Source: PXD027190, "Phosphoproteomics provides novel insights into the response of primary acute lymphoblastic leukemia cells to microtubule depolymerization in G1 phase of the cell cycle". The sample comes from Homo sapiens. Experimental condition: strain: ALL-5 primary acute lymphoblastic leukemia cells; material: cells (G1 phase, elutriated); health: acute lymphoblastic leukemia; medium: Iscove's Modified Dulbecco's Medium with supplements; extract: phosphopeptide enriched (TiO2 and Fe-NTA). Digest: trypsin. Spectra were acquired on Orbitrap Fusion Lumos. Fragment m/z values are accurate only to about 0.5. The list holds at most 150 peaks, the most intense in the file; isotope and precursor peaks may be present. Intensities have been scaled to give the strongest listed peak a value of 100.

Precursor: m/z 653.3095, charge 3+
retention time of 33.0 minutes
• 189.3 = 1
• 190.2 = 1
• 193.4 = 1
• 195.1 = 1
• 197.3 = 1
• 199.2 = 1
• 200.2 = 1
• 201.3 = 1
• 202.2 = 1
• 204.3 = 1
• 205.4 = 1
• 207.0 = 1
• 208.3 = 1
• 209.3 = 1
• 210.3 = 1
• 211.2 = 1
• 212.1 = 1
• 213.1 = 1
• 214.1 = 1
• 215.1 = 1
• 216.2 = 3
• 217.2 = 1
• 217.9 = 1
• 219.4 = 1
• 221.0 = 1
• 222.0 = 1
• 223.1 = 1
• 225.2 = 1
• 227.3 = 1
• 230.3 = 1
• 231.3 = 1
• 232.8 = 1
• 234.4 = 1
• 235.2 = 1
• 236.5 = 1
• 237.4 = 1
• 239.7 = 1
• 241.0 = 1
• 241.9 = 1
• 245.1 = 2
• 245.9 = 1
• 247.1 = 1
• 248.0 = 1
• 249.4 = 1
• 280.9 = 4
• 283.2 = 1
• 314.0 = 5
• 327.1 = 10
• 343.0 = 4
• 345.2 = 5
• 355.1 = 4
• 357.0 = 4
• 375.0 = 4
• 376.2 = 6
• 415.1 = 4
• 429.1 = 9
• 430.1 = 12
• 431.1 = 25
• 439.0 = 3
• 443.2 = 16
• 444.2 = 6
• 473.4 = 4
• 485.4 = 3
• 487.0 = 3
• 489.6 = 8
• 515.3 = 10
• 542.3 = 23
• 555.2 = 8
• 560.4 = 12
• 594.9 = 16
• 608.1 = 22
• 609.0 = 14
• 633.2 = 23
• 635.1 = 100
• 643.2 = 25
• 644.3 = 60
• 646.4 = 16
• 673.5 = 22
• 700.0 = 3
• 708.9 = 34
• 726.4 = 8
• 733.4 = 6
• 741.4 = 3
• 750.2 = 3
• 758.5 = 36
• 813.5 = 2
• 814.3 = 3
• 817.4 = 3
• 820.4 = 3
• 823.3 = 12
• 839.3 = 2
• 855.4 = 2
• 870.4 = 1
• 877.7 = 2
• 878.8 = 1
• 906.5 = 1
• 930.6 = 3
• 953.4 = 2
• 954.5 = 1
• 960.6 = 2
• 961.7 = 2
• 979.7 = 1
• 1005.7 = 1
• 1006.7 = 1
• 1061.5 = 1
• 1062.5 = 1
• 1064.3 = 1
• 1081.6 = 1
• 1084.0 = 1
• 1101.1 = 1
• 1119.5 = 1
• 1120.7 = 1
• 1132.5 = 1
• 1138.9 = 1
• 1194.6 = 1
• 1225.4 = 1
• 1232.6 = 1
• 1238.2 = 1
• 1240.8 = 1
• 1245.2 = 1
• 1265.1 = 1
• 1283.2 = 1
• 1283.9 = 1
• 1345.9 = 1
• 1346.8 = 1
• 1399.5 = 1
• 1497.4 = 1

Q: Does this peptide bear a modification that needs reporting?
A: Yes, specifically a TMT 6/10/11-plex tag on the N-terminus and phosphorylation on S15.

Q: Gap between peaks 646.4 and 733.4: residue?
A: The spacing comes out at 87.0. That corresponds to serine (S), residue mass 87.0.

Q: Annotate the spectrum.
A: 216.2 (y2-H3PO4) | 314.0 (y2) | 345.2 (y3-H3PO4) | 443.2 (y3) | 515.3 (y5-H3PO4) | 542.3 (y4) | 560.4 (b9 2+) | 608.1 (b10-H2O 2+) | 646.4 (b4) | 673.5 (b11 2+) | 700.0 (b12-H2O 2+) | 708.9 (b12 2+) | 726.4 (y6) | 733.4 (b5) | 741.4 (y7-H3PO4) | 758.5 (b13 2+) | 820.4 (b6) | 823.3 (b14 2+) | 839.3 (y7) | 855.4 (y8-H3PO4) | 953.4 (y8) | 954.5 (y8 iso1)

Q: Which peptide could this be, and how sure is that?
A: [TMT6plex]-EGMVSSGQNLLAVES[Phospho]Q
Probability correct: 99%

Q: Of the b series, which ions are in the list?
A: b4, b5, b6, b9, b11, b12, b13 and b14.

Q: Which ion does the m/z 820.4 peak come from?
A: The ion b6 accounts for m/z 820.4: the first 6 residues (EGMVSS), charge 1+.

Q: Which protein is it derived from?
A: Tyrosine-protein phosphatase non-receptor type 9 (PTPN9, P43378), residues 578 to 593.

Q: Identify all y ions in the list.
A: y2, y3, y4, y6, y7 and y8.